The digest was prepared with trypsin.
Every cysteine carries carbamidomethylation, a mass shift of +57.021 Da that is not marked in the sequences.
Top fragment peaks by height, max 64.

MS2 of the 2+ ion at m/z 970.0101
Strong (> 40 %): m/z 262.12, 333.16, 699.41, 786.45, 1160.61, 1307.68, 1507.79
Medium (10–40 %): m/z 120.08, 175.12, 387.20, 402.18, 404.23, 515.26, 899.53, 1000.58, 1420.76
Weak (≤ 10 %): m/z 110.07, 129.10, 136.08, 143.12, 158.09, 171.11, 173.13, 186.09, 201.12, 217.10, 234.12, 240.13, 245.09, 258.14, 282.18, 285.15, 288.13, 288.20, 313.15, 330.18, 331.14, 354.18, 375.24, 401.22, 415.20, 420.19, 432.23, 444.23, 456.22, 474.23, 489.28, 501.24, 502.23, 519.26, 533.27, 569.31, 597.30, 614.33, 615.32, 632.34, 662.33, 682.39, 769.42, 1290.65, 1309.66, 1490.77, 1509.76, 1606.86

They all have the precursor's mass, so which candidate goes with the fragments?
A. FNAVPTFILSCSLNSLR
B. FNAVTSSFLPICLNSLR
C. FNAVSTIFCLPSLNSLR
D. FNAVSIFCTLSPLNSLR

Select D (FNAVSIFCTLSPLNSLR).

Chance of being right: 99%
Annotated peaks: 175.12: y_1, 288.20: y_2, 375.24: y_3, 489.28: y_4, 699.41: y_6, 786.45: y_7, 899.53: y_8, 1000.58: y_9, 1160.61: y_10, 1307.68: y_11, 1420.76: y_12, 1507.79: y_13, 1606.86: y_14, 262.12: b_2, 333.16: b_3, 432.23: b_4, 519.26: b_5, 632.34: b_6, 158.09: y_1-NH3, 682.39: y_6-NH3, 769.42: y_7-NH3, 1290.65: y_11-NH3, 1490.77: y_13-NH3, 245.09: b_2-NH3, 415.20: b_4-NH3, 501.24: b_5-H2O, 502.23: b_5-NH3, 614.33: b_6-H2O, 615.32: b_6-NH3, 234.12: a_2, 404.23: a_4, 143.12: AV-CO internal, 171.11: AV internal, 173.13: SI-CO internal, 186.09: NA internal, 201.12: SI internal, 240.13: AVS-H2O internal, 258.14: AVS internal, 285.15: NAV internal, 120.08: imm F